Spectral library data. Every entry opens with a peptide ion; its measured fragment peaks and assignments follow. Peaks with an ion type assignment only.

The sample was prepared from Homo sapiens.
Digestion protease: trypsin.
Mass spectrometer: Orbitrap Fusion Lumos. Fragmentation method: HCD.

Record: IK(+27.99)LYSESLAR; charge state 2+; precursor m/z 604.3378
136.075:13 Y immonium,
175.118:10 y1,
201.123:5 SL internal,
242.185:5 a2,
270.179:62 b2,
383.263:11 b3,
446.271:6 y4,
662.342:22 y6,
825.405:53 y7,
938.488:100 y8,
1094.568:11 y9
Chance of being right: 85%